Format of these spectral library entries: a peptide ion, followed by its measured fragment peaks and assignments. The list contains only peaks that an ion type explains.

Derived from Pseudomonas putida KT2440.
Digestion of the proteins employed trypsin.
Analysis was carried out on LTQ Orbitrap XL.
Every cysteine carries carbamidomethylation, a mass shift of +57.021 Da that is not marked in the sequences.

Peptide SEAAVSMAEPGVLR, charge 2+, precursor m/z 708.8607
m/z 189.09 intensidad 5 (a2) | m/z 217.08 intensidad 31 (b2) |
m/z 288.12 intensidad 59 (b3) | m/z 341.15 intensidad 7 (b4-18) |
m/z 359.16 intensidad 44 (b4) | m/z 458.22 intensidad 5 (b5) |
m/z 541.35 intensidad 43 (y5) | m/z 670.39 intensidad 16 (y6) |
m/z 741.42 intensidad 30 (y7) | m/z 872.46 intensidad 20 (y8) |
m/z 959.50 intensidad 100 (y9) | m/z 1058.57 intensidad 29 (y10) |
m/z 1129.60 intensidad 6 (y11)
Conf.: 0.99

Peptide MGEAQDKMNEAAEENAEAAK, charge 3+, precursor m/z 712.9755
m/z 189.07 intensidad 45 (b2) | m/z 201.09 intensidad 14 (int(EA)) |
m/z 218.15 intensidad 6 (y2) | m/z 258.11 intensidad 13 (int(GEA)) |
m/z 289.19 intensidad 17 (y3) | m/z 318.11 intensidad 44 (b3) |
m/z 389.15 intensidad 6 (b4) | m/z 418.23 intensidad 13 (y4) |
m/z 567.72 intensidad 14 (b10^2) | m/z 603.32 intensidad 25 (y6) |
m/z 732.35 intensidad 60 (y7) | m/z 861.39 intensidad 76 (y8) |
m/z 866.37 intensidad 6 (y16-17^2) | m/z 910.42 intensidad 7 (y17^2) |
m/z 932.43 intensidad 100 (y9) | m/z 1003.45 intensidad 99 (y19^2)
Conf.: 0.99